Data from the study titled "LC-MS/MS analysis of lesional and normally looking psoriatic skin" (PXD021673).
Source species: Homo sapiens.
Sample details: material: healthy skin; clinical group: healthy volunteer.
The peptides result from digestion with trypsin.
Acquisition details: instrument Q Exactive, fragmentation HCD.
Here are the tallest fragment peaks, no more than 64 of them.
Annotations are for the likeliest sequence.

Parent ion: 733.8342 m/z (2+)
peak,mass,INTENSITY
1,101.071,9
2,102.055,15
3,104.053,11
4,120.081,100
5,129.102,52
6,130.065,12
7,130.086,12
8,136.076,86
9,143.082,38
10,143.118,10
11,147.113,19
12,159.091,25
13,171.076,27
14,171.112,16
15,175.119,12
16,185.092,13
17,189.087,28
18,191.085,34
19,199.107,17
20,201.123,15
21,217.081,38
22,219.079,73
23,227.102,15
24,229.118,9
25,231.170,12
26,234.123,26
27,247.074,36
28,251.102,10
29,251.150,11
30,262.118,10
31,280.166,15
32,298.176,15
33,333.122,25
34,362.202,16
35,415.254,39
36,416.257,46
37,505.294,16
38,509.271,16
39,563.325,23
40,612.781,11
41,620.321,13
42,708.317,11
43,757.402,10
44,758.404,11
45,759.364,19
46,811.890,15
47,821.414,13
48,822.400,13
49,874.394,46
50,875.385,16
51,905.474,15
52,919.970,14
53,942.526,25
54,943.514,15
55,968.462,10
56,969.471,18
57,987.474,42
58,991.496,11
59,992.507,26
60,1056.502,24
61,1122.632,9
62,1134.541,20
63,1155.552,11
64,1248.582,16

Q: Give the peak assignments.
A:
101.071  Imm-Q
104.053  Imm-M
120.081  Imm-F
129.102  y1-18
130.086  y1-17
136.076  Imm-Y
147.113  y1
191.085  a2
219.079  b2
333.122  b3
362.202  y3
509.271  y4
759.364  y6
874.394  y7
969.471  y8-18
987.474  y8
1134.541  y9
1248.582  y10

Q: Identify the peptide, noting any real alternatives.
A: SMNFLDSYFSQK
Reliability: confident

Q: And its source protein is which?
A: Desmoglein-3 (DSG3, P32926), residues 785 to 796.

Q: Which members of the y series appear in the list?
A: y1, y3, y4, y6, y7, y8, y9 and y10.

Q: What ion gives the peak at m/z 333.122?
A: m/z 333.122 is labelled b3, which refers to the first 3 residues (SMN), charge 1+.